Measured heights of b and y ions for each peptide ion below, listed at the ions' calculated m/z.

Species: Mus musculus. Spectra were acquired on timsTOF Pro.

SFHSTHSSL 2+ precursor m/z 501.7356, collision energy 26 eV
[306.166] 93 y3
[372.167] 76 b3
[443.225] 76 y4
[544.273] 63 y5
[560.246] 100 b5
[631.305] 69 y6
[697.305] 30 b6
[768.363] 67 y7
[784.337] 36 b7
[871.369] 16 b8

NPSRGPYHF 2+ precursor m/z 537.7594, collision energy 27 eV
[303.145] 33 y2
[455.236] 6 b4
[466.208] 6 y3
[512.258] 24 b5
[563.261] 11 y4
[609.310] 8 b6
[620.283] 20 y5
[772.374] 100 b7
[776.384] 7 y6
[863.416] 11 y7
[909.433] 10 b8
[960.469] 11 y8

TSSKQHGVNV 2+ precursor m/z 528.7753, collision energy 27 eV
[331.198] 53 y3
[388.219] 91 y4
[404.214] 27 b4
[525.278] 40 y5
[532.273] 61 b5
[653.337] 58 y6
[669.331] 56 b6
[726.353] 72 b7
[781.432] 55 y7
[825.421] 100 b8
[868.464] 82 y8
[955.496] 41 y9

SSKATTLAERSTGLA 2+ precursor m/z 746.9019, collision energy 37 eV
[303.166] 60 b3
[475.251] 100 b5
[576.299] 53 b6
[689.383] 44 b7
[733.384] 52 y7
[804.421] 95 y8
[889.463] 53 b9
[917.505] 69 y9
[1018.553] 84 y10
[1045.564] 43 b10

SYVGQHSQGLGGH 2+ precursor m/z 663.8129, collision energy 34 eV
[350.171] 73 b3
[383.204] 50 y4
[407.193] 35 b4
[440.225] 28 y5
[535.251] 36 b5
[568.284] 77 y6
[655.316] 100 y7
[672.310] 31 b6
[759.342] 35 b7
[792.375] 43 y8
[887.401] 35 b8
[920.433] 42 y9
[944.422] 56 b9
[977.455] 55 y10
[1057.506] 6 b10
[1076.523] 35 y11

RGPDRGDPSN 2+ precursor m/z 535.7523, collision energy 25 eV
[317.146] 100 y3
[426.210] 100 b4
[645.295] 62 y6
[754.359] 65 b7
[914.396] 26 y9

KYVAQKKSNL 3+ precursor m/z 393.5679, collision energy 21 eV
[295.187] 75 y5 2+
[391.234] 43 b3
[394.735] 91 y7 2+
[444.269] 68 y8 2+
[461.272] 68 y4
[462.271] 82 b4
[524.301] 44 b9 2+
[525.801] 100 y9 2+
[589.367] 71 y5
[590.330] 61 b5
[717.425] 50 y6
[718.425] 17 b6
[788.462] 42 y7
[887.531] 38 y8

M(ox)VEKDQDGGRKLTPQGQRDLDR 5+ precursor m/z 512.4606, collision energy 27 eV
[376.154] 49 b3
[403.230] 87 y3
[430.223] 78 y7 2+
[494.252] 90 y8 2+
[518.257] 46 y4
[542.778] 53 y9 2+
[593.302] 80 y10 2+
[619.276] 56 b5
[649.844] 58 y11 2+
[674.358] 57 y5
[713.892] 100 y12 2+

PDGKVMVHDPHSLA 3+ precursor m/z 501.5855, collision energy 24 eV
[398.203] 38 b4
[427.230] 32 y4
[432.723] 45 b8 2+
[438.222] 40 y8 2+
[490.237] 100 b9 2+
[497.272] 44 b5
[503.742] 29 y9 2+
[524.283] 73 y5
[607.293] 57 b11 2+
[617.324] 37 y11 2+
[628.312] 56 b6
[639.310] 27 y6
[645.835] 80 y12 2+
[650.809] 51 b12 2+
[703.348] 34 y13 2+
[727.381] 32 b7
[776.369] 36 y7
[864.440] 28 b8
[875.437] 27 y8
[979.467] 25 b9
[1006.477] 6 y9

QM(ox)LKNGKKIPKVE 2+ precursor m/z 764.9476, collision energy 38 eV
[375.224] 36 y3
[389.185] 90 b3
[472.277] 100 y4
[898.572] 41 y8
[944.535] 33 b8
[1012.615] 29 y9
[1057.619] 12 b9

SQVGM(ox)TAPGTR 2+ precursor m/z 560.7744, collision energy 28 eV
[315.166] 33 b3
[333.188] 43 y3
[372.188] 100 b4
[430.241] 94 y4
[501.278] 37 y5
[519.223] 25 b5
[602.326] 51 y6
[620.271] 19 b6
[691.308] 40 b7
[749.361] 30 y7
[788.361] 22 b8
[806.383] 93 y8
[905.451] 49 y9